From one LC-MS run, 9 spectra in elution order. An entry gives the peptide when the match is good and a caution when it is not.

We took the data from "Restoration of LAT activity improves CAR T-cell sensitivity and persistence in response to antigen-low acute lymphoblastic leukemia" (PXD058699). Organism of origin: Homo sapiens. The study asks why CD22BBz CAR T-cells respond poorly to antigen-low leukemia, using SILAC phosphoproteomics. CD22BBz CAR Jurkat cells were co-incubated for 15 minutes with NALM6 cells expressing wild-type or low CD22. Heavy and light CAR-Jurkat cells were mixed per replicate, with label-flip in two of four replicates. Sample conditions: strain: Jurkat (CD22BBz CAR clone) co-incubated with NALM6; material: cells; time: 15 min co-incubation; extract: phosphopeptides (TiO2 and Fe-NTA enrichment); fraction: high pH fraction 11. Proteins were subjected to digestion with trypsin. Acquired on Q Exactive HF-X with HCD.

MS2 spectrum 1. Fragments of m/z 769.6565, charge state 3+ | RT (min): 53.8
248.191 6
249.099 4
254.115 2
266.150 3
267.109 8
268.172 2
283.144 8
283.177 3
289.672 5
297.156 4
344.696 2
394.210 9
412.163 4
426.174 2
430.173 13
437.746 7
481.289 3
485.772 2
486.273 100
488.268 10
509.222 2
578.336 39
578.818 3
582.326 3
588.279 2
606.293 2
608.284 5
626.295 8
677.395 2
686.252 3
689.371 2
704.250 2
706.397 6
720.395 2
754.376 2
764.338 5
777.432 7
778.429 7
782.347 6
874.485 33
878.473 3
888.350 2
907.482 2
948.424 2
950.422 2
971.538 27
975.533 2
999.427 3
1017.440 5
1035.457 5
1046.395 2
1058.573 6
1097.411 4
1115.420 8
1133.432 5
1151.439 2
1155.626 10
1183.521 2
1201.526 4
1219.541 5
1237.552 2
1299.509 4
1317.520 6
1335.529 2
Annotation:
y2: 248.191
y7: 778.429
y8: 907.482
b3: 426.174
a2: 283.144
ID: YFDNK[Label:2H(4)]DDDS[Phospho]DTETSNDLPK[Label:2H(4)]
Confidence: outside chance
Lower-ranked matches: YFDNK[Label:2H(4)]DDDSDT[Phospho]ETSNDLPK[Label:2H(4)] - outside chance
Same sequence; the site is what is uncertain.
Neutral mass: 2305.948 Da

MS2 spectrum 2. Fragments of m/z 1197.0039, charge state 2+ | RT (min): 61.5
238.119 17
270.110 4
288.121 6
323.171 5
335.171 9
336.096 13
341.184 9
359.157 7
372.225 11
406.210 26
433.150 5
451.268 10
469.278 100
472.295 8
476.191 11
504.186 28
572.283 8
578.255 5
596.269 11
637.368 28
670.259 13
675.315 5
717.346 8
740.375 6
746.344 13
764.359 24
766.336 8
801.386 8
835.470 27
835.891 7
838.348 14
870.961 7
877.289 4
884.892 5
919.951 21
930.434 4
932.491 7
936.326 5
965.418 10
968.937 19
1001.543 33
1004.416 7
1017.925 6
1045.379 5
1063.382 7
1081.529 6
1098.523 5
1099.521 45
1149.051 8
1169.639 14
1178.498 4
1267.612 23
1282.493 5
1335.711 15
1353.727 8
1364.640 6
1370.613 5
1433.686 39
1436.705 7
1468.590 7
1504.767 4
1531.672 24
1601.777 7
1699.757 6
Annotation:
y3: 372.225
y4: 469.278
y6: 637.368
y8: 835.470
y10: 1099.521
y12: 1267.612
y14: 1531.672
y14++: 766.336
y16: 1699.757
y19++: 1017.925
b3: 288.121
b4: 359.157
y4-H2O: 451.268
y10-H3PO4: 1001.543
y12-H3PO4: 1169.639
y14-H3PO4: 1433.686
y14-H3PO4++: 717.346
y16-H3PO4: 1601.777
y16-H3PO4++: 801.386
y17-H3PO4++: 884.892
y19-H3PO4++: 968.937
b3-H2O: 270.110
b7-H3PO4: 596.269
b9-H3PO4: 764.359
internal PPQ: 323.171
internal PAS[Phospho]: 336.096
internal PAS[Phospho]P: 433.150
internal PAS[Phospho]PA: 504.186
ID: ESAAPAS[Phospho]PAPS[Phospho]PAPS[Phospho]PTPAPPQK
Confidence: probable
Lower-ranked matches: -
Theoretical neutral mass: 2391.9790 Da
Precursor mass error: +5.9 ppm
Bonds covered: 10 of 22
Protein match: MAP7 domain-containing protein 1 (MAP7D1, Q3KQU3)
Protein positions: 538-560
Protein's organism: Homo sapiens
Neutral mass: 2391.993 Da

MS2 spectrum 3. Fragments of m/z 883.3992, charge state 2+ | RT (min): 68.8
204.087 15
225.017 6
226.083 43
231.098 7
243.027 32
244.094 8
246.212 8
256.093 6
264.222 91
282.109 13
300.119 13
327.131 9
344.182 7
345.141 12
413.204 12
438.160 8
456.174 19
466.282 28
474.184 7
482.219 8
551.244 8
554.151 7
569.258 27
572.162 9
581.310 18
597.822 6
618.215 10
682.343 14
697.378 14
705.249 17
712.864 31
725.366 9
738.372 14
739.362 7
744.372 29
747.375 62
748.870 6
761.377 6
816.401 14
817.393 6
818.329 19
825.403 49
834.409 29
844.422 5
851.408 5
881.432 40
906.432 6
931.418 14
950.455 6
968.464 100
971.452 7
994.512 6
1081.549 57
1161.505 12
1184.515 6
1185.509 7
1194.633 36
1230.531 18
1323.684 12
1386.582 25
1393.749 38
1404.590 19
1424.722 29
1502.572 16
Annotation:
y2: 264.222
y4: 466.282
y5: 581.310
y6: 744.372
y7: 881.432
y8: 968.464
y9: 1081.549
y10: 1194.633
y10++: 597.822
y11: 1323.684
y12: 1424.722
y12++: 712.864
b5: 572.162
b13: 1502.572
y2-H2O: 246.212
y8-H2O: 950.455
y13-H3PO4++: 747.375
b3-H3PO4: 244.094
b4-H3PO4: 345.141
b5-H3PO4: 474.184
b5-H2O: 554.151
b13-H3PO4: 1404.590
p-H3PO4++: 834.409
internal TE: 231.098
internal TEL: 344.182
ID: SSS[Phospho]TELLSHYDSDIK[Label:2H(4)]
Confidence: probable
Lower-ranked matches: S[Phospho]SSTELLSHYDSDIK[Label:2H(4)] - outside chance
Same sequence; the site is what is uncertain.
Theoretical neutral mass: 1764.7757 Da
Precursor mass error: +4.6 ppm
Bonds covered: 10 of 14
Protein match: Rho GTPase-activating protein 15 (ARHGAP15, Q53QZ3)
Protein positions: 210-224
Protein's organism: Homo sapiens
Neutral mass: 1764.784 Da

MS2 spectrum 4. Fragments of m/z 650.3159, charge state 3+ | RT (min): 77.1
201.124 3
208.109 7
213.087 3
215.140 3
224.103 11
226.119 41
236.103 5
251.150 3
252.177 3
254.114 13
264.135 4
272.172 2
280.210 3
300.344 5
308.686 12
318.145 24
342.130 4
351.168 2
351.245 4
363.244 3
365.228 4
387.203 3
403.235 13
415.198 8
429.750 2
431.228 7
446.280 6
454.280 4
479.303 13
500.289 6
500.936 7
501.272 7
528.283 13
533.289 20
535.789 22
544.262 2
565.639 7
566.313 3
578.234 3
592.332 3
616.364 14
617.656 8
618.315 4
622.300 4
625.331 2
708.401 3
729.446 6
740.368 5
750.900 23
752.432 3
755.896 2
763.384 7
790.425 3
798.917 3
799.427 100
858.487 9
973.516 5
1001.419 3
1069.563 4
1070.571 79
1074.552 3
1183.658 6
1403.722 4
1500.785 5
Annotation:
y2: 252.177
y3: 351.245
y4: 479.303
y5: 616.364
y5++: 308.686
y6: 729.446
y6++: 365.228
y7: 858.487
y7++: 429.750
y8: 973.516
y9: 1070.571
y9++: 535.789
y10: 1183.658
y10++: 592.332
y13: 1500.785
y13++: 750.900
y14++: 799.427
y14+++: 533.289
y15+++: 565.639
y14-H2O++: 790.425
b3-H3PO4: 254.114
b4-H3PO4: 351.168
p-H3PO4+++: 617.656
internal PD: 213.087
internal LH: 251.150
internal PGY: 318.145
internal PDE: 342.130
internal PPGY: 415.198
internal PGYI: 431.228
internal PPGYI: 528.283
internal PPPGYI: 625.331
ID: SS[Phospho]PPPGYIPDELHQVAR[Label:13C(6)]
Confidence: favoured
Lower-ranked matches: S[Phospho]SPPPGYIPDELHQVAR[Label:13C(6)] - outside chance
Same sequence; the site is what is uncertain.
Protein match: Mitogen-activated protein kinase kinase kinase 2 (MAP3K2, Q9Y2U5)
Protein positions: 163-179
Protein's organism: Homo sapiens
Neutral mass: 1947.926 Da

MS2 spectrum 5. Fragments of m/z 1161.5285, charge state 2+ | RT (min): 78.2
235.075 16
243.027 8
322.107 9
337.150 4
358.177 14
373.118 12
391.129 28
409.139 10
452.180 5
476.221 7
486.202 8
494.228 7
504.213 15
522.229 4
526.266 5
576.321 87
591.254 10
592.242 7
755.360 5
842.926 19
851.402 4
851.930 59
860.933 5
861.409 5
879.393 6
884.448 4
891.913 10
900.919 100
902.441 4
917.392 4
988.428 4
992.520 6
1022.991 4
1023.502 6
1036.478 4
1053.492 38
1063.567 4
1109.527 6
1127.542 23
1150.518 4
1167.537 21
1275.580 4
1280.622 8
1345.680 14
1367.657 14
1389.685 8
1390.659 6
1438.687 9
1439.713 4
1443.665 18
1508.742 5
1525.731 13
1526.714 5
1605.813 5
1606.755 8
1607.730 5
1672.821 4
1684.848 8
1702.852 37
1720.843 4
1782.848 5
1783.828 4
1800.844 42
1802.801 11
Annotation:
y6: 576.321
y9: 917.392
y10: 988.428
y13: 1275.580
y15: 1443.665
y18: 1800.844
y18++: 900.919
b2: 235.075
b3: 322.107
b4: 409.139
b5: 522.229
b8: 879.393
y15-H3PO4: 1345.680
y16-H3PO4: 1508.742
y17-H3PO4: 1605.813
y18-H3PO4: 1702.852
y18-H2O: 1782.848
y18-NH3: 1783.828
y18-H3PO4++: 851.930
y18-H2O++: 891.913
b4-H2O: 391.129
b5-H2O: 504.213
a5: 494.228
a8: 851.402
internal PPY: 358.177
internal PPYPA: 526.266
ID: SM[Oxidation]SSIPPYPASSLASSS[Phospho]PPGSGR[Label:13C(6)]
Confidence: favoured
Lower-ranked matches: SM[Oxidation]SSIPPYPASSLAS[Phospho]SSPPGSGR[Label:13C(6)] - outside chance; SM[Oxidation]SSIPPYPASSLASS[Phospho]SPPGSGR[Label:13C(6)] - outside chance
Same sequence; the site is what is uncertain.
Protein match: Liprin-alpha-1 (PPFIA1, Q13136)
Protein positions: 677-699
Protein's organism: Homo sapiens
Neutral mass: 2321.042 Da

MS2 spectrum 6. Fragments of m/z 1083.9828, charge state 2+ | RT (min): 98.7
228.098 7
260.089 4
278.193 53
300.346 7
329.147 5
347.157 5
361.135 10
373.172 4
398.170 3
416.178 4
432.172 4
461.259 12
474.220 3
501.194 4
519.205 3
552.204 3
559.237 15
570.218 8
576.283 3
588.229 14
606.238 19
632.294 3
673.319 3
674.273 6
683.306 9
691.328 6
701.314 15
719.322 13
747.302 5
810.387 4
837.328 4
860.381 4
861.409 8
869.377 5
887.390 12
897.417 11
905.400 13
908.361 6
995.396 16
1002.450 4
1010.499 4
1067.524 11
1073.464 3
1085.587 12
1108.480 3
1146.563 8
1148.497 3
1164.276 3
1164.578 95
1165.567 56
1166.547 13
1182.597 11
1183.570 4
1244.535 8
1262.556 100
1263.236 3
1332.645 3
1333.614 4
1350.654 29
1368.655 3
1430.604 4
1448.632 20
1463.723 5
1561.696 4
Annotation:
y2: 278.193
y4: 559.237
y6: 837.328
y7: 908.361
y8: 995.396
y9: 1108.480
y11: 1262.556
y12: 1448.632
b4: 347.157
b7: 606.238
b8: 719.322
b9: 905.400
b10: 1002.450
y4-H3PO4: 461.259
y5-H3PO4: 576.283
y7-H3PO4: 810.387
y8-H3PO4: 897.417
y9-H3PO4: 1010.499
y10-H3PO4: 1067.524
y11-H3PO4: 1164.578
y11-H2O: 1244.535
y12-H3PO4: 1350.654
b3-H2O: 228.098
b4-H2O: 329.147
b5-H2O: 416.178
b7-H2O: 588.229
b8-H2O: 701.314
b9-H2O: 887.390
a8: 691.328
internal SGD: 260.089
internal TSGD: 361.135
internal SGDI: 373.172
ID: SSATSGDIWPGLSAYDNS[Phospho]PR[Label:13C(6)]
Confidence: secure
Lower-ranked matches: -
Theoretical neutral mass: 2165.9362 Da
Precursor mass error: +6.8 ppm
Bonds covered: 11 of 19
Protein match: Bcl-2-associated transcription factor 1 (BCLAF1, Q9NYF8)
Protein positions: 205-224
Protein's organism: Homo sapiens
Neutral mass: 2165.951 Da

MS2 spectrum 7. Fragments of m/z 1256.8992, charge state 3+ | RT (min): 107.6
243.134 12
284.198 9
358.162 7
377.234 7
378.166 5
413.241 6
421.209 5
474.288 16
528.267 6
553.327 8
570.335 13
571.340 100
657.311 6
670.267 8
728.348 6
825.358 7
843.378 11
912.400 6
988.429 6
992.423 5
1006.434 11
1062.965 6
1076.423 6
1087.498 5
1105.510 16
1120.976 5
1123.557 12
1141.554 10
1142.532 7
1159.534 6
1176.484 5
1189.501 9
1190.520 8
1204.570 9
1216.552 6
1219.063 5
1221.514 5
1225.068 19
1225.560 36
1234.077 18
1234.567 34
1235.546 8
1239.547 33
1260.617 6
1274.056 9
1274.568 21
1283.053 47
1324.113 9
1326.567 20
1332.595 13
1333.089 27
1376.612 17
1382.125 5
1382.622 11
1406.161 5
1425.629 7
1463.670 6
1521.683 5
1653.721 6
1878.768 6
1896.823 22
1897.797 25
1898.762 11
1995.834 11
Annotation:
y3: 377.234
y4: 474.288
y5: 571.340
y8: 912.400
y11: 1239.547
y12: 1376.612
y18++: 1062.965
y22++: 1283.053
y23++: 1332.595
y24++: 1382.125
y25++: 1463.670
b3: 284.198
b4: 413.241
b5: 528.267
b6: 657.311
b7: 728.348
b8: 843.378
b9: 1006.434
b10: 1105.510
b11: 1204.570
y5-H2O: 553.327
y20-NH3++: 1176.484
y22-H3PO4++: 1234.077
y22-H2O++: 1274.056
b9-H2O: 988.429
b10-H2O: 1087.498
internal LE: 243.134
internal LED: 358.162
internal DYV: 378.166
internal PPPE: 421.209
internal PVEDND: 670.267
y22-H2O++ M+1: 1274.568
y23++ M+1: 1333.089
y24++ M+1: 1382.622
ID: GLLEDEADYVVPVEDNDENYIHPTESSS[Phospho]PPPEK[Label:2H(4)]
Confidence: uncertain
Lower-ranked matches: GLLEDEADYVVPVEDNDENYIHPTES[Phospho]SSPPPEK[Label:2H(4)] - outside chance; GLLEDEADYVVPVEDNDENYIHPTESS[Phospho]SPPPEK[Label:2H(4)] - outside chance
Same sequence; the site is what is uncertain.
Protein match: B-cell linker protein (BLNK, Q8WV28)
Protein positions: 170-202
Protein's organism: Homo sapiens
Neutral mass: 3767.676 Da

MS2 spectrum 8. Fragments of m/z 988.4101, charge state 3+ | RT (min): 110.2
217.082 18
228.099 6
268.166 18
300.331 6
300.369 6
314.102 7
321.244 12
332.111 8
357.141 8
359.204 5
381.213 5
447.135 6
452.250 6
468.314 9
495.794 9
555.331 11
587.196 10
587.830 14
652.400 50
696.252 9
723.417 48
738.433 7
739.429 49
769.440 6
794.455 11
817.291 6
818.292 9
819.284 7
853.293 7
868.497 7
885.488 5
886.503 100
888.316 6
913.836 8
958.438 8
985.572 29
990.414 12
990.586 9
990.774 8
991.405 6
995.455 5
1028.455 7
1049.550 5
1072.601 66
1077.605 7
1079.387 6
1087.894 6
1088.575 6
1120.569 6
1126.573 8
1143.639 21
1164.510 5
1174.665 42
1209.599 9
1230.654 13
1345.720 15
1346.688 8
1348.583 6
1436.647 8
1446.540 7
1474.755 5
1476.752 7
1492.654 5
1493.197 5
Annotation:
y3: 321.244
y4: 468.314
y6: 652.400
y7: 739.429
y8: 886.503
y9: 985.572
y10: 1072.601
y11: 1143.639
y12: 1230.654
y13: 1345.720
y14: 1474.755
b2: 217.082
b3: 332.111
b4: 447.135
b7: 817.291
b9: 1079.387
y8-H2O: 868.497
y18-H2O++: 991.405
y21-H3PO4++: 1126.573
b3-H2O: 314.102
b6-H3PO4: 587.196
b12-H3PO4++: 696.252
b14-H3PO4++: 818.292
ID: SEDDS[Phospho]AK[Label:2H(4)]FDS[Phospho]NEEDSASVFSPSFGLK[Label:2H(4)]
Confidence: secure
Lower-ranked matches: -
Theoretical neutral mass: 2962.1922 Da
Precursor mass error: +5.5 ppm
Bonds covered: 16 of 25
Protein match: DNA topoisomerase 2-beta (TOP2B, Q02880)
Protein positions: 1457-1482
Protein's organism: Homo sapiens
Neutral mass: 2962.208 Da

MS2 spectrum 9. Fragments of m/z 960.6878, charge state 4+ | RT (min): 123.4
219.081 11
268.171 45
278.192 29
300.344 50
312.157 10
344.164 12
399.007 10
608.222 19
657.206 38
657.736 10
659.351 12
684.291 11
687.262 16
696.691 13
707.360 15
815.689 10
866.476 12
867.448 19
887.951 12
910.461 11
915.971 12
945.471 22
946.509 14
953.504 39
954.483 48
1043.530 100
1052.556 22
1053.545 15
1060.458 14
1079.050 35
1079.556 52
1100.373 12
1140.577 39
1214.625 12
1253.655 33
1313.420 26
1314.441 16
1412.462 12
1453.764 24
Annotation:
y2: 268.171
y5: 659.351
y7: 867.448
y8: 954.483
y9: 1053.545
y10: 1140.577
y11: 1253.655
y13: 1453.764
y16++: 887.951
y17++: 945.471
y19++: 1043.530
y20++: 1079.050
y23++: 1214.625
b6: 687.262
b12: 1313.420
b12++: 657.206
b13: 1412.462
b12-H3PO4++: 608.222
internal PVD: 312.157
y20++ M+1: 1079.556
ID: ADS[Phospho]PHVSGS[Phospho]EADVASLAPVDSSFSLLSVSHALYDSR[Label:13C(6)]
Confidence: uncertain
Lower-ranked matches: ADS[Phospho]PHVS[Phospho]GSEADVASLAPVDSSFSLLSVSHALYDSR[Label:13C(6)] - outside chance; ADSPHVS[Phospho]GS[Phospho]EADVASLAPVDSSFSLLSVSHALYDSR[Label:13C(6)] - outside chance
Same sequence; the site is what is uncertain.
Protein match: GATOR2 complex protein WDR24 (WDR24, Q96S15)
Protein positions: 592-627
Protein's organism: Homo sapiens
Neutral mass: 3838.722 Da